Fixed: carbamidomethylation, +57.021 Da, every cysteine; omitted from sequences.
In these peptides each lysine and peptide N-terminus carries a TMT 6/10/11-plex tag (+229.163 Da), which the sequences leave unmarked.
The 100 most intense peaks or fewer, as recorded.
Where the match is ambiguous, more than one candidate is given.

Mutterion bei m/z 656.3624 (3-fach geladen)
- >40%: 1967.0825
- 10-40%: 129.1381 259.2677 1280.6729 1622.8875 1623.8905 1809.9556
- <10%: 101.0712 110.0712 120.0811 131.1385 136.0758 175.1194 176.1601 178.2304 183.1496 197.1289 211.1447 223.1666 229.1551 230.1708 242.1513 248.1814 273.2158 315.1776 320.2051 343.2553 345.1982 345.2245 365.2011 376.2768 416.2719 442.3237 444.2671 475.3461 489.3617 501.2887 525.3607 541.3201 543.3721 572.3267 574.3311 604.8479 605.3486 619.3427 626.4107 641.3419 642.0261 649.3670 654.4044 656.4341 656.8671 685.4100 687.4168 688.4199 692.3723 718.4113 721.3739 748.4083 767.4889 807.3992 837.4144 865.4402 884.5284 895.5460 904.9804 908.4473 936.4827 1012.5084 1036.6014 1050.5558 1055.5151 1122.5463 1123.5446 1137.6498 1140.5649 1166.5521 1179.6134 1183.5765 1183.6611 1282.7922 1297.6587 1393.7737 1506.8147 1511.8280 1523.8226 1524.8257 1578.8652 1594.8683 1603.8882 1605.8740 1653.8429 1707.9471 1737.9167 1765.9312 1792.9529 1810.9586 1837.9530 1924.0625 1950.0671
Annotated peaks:
101.0712 → imm(Q)
120.0811 → imm(F)
129.1381 → tag reporter
131.1385 → tag reporter
175.1194 → y1
230.1708 → cleaved tag
345.1982 → b1
345.2245 → y3
416.2719 → a2
444.2671 → b2
541.3201 → b3
574.3311 → y5
626.4107 → a4
654.4044 → b4
687.4168 → y6
688.4199 → y6 iso1
767.4889 → b5
807.3992 → y7-17
895.5460 → b6
908.4473 → y8-17
1055.5151 → y9-17
1183.5765 → y10-17
1280.6729 → b9
1523.8226 → y13
1524.8257 → y13 iso1
1605.8740 → y14-17
1967.0825 → p
Suggested sequence: DVPLLQFTDITQIGR with a sodium ion in place of a proton (+21.982 Da); the site is not settled
Certainty: 0.90
Lower-ranked matches: none
From protein: Riboflavin biosynthesis protein RibD (ribD, P17618) | Location: 336-350 | Species: Bacillus subtilis

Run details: The sample was taken from Bacillus subtilis PY79. Proteolysis was carried out with trypsin. The spectra were recorded on Orbitrap Fusion.